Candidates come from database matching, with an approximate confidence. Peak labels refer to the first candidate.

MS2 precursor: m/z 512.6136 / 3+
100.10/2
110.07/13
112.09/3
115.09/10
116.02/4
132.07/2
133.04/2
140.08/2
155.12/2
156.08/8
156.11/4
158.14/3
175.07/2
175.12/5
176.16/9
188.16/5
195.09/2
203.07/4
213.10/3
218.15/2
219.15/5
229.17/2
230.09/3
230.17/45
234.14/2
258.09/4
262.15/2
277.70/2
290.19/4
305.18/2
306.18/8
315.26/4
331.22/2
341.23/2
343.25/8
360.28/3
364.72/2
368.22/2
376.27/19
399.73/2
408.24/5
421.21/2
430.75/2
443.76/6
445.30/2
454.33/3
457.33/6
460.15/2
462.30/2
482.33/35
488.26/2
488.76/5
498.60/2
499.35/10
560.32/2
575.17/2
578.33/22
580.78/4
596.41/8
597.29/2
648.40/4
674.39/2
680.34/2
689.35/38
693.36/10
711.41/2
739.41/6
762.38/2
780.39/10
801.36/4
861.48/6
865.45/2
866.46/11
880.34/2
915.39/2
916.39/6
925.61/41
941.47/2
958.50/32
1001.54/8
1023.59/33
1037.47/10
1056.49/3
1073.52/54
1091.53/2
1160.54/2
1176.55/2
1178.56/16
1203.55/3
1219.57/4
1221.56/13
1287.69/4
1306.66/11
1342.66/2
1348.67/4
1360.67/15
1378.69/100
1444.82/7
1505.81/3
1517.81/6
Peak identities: y1 376.27; y3 578.33; y4 693.36; y5 780.39; y7 1037.47; y8++ 597.29; b1 343.25; b2 499.35; b3 596.41; b6 958.50; b7 1073.52; b8 1160.54; b8++ 580.78; y2-H2O 445.30; y3-H2O 560.32; y5-H2O 762.38; y8-NH3 1176.55; b2-NH3 482.33; b3-NH3++ 290.19; b4-NH3 739.41; b6-NH3 941.47; b7-NH3 1056.49; a1 315.26; internal PC[+57.0215]SD 460.15; internal PC[+57.0215]SDD 575.17; R-NH3 immonium 112.09; C(cam) immonium 133.04; intact tag 230.17
Leading candidate: [+229.1629]-LRPC[+57.0215]SDDSK[+229.1629] (almost certain)
PTMs: a TMT 6/10/11-plex tag on the N-terminus, carbamidomethylation on C4 and a TMT 6/10/11-plex tag on K9
Molecular formula: C58[13C]8H112N16[15N]2O21S
Calculated monoisotopic mass: 1534.8179 Da
Share of listed intensity explained: 38%
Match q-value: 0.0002
Protein: EGF-like domain-containing protein (NEMVEDRAFT_v1g213913, A7SKZ9)
Position in protein: 528-536
Protein's organism: Nematostella vectensis

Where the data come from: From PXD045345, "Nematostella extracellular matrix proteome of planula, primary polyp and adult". Material from Nematostella vectensis was analysed. The sample: material: decellularized mesoglea (extracellular matrix). The digestion used trypsin. Note that the instrument was Q Exactive.